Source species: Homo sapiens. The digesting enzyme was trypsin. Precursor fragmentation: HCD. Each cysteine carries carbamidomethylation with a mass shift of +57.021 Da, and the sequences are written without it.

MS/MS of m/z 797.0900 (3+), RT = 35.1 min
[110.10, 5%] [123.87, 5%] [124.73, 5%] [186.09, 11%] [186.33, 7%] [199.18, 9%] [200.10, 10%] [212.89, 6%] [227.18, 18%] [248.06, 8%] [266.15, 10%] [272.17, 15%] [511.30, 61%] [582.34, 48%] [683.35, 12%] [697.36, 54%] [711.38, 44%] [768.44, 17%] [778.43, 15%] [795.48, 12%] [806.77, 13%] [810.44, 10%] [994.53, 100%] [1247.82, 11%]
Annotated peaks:
m/z 272.17: y2 +PR
m/z 511.30: y5 +PAA
m/z 582.34: y6 +A
m/z 711.38: y7 +E
m/z 810.44: y8 +V
m/z 994.53: y10 +PS
m/z 227.18: b2 +IL
m/z 795.48: b8
m/z 199.18: a2
m/z 186.09: internal QG
m/z 200.10: internal AQ
Match: ILAAQGQLSAQ(+0.98)GGAQPSVEAPAAPR
Match probability: 40%
Close rivals: ILAAQGQLSAQGGAQ(+0.98)PSVEAPAAPR (prob. 35%); ILAAQGQLSAQGGAQPSVEAPAAPR selected as M+1 (prob. 5%); something unlisted (prob. 20%)
From protein: Mitochondrial glutamate carrier 1 (SLC25A22, Q9H936)
Residues: 143-167
Protein's organism: Homo sapiens